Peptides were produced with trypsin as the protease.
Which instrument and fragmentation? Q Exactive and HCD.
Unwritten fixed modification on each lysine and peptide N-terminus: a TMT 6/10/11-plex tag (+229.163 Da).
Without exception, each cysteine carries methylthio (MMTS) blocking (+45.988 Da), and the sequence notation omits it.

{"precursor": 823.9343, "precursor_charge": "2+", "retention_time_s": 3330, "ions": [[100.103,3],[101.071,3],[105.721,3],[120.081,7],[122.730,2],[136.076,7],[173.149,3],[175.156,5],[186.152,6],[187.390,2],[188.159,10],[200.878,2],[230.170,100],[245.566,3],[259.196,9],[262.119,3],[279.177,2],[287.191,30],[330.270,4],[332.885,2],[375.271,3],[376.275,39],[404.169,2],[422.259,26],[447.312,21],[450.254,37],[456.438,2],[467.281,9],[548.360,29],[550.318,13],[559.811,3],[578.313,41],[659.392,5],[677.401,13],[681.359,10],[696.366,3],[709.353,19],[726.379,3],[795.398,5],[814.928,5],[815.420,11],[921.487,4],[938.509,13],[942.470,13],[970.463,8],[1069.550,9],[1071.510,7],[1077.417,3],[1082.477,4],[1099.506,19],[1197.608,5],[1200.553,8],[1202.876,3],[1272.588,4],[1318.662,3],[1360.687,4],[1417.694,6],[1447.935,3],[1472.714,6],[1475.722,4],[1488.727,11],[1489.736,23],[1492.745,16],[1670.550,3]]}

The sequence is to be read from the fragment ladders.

The precursor, m/z 823.9343 with charge state 2+, has neutral mass 1645.854 Da.

The y ions, taken from the C-terminus, build up from water plus a proton (19.018):
y1 376.275: +357.257 = K(+229.16)
y2 447.312: +71.037 = A
y3 548.360: +101.048 = T
y4 677.401: +129.041 = E
y6 938.509: +261.108 = a gap that may be F + N (this step gives no order)
y7 1069.550: +131.041 = M
y8 1197.608: +128.058 = Q
Mass difference, last y ion to MH+: 449.25 = a gap that may be G + Y, after taking off the terminal +229.16 (this step gives no order)

b-ion series, N-terminus onward, starting at 1.007 (a proton):
b1 287.191: +286.184 = G with the terminal +229.16
b2 450.254: +163.063 = Y
b3 578.313: +128.059 = Q
b4 709.353: +131.040 = M
b6 970.463: +261.110 = a gap that may be F + N (this step gives no order)
b7 1099.506: +129.043 = E
b8 1200.553: +101.047 = T
Difference between MH+ less water and the last b ion: 428.30 = a gap that may be A + K(+229.16) (this step gives no order)

These singly charged ions give only part of the sequence: GYQM[gap 261.110]ETAK.

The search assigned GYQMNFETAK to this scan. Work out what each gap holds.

261.110: NF, 261.111 by calculation
Its calculated mass is 1645.854 Da, and the precursor gives 1645.854.

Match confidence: 99%
Assignments: [(101.071, "Imm-Q"), (120.081, "Imm-F"), (136.076, "Imm-Y"), (230.170, "tag ion"), (259.196, "a1"), (262.119, "internal NF"), (287.191, "b1"), (376.275, "y1"), (422.259, "a2"), (447.312, "y2"), (450.254, "b2"), (548.360, "y3"), (550.318, "a3"), (578.313, "b3"), (659.392, "y4-H2O"), (677.401, "y4"), (681.359, "a4"), (709.353, "b4"), (814.928, "precursor-H2O(2+)"), (815.420, "precursor-NH3(2+)"), (921.487, "y6-NH3"), (938.509, "y6"), (942.470, "a6"), (970.463, "b6"), (1069.550, "y7"), (1071.510, "a7"), (1082.477, "b7-NH3"), (1099.506, "b7"), (1197.608, "y8"), (1200.553, "b8")]